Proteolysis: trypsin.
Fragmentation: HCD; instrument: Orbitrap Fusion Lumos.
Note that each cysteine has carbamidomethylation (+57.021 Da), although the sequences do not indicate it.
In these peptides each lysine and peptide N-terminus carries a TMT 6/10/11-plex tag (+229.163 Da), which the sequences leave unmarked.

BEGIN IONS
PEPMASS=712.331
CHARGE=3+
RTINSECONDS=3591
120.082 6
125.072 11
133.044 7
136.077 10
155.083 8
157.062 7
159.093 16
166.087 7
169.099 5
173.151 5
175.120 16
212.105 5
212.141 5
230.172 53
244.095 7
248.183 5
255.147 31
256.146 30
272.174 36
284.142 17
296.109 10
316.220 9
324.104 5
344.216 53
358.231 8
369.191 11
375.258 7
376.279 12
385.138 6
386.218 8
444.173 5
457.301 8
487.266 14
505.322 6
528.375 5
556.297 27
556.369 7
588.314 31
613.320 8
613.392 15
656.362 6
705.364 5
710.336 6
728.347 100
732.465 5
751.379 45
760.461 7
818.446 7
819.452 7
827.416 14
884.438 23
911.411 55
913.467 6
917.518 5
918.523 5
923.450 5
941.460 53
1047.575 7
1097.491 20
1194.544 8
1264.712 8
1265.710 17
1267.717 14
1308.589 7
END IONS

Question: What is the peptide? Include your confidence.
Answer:
* NPDGDVGGPWCYTTNPR (almost certain, 99%)

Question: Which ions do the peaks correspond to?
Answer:
728.347 b5
911.411 y7
941.460 b8
230.172 tag ion
344.216 b1
751.379 y6
272.174 y2
255.147 y2-NH3
588.314 y5
256.146 int PW-CO
556.297 b3
884.438 b7
1097.491 y8
284.142 int PW
159.093 imm(W)
175.120 y1
487.266 y4
827.416 b6
369.191 y3-NH3
136.077 imm(Y)
296.109 int CY-CO
316.220 a1
386.218 y3
1194.544 y9
155.083 int GP
613.320 b4
133.044 imm(C(cam))
1308.589 y11
913.467 a8
385.138 int PDGD
710.336 b5-H2O
212.105 int NP
324.104 int CY
923.450 b8-H2O
444.173 int PWC

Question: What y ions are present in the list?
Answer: y1, y2, y3, y4, y5, y6, y7, y8, y9 and y11.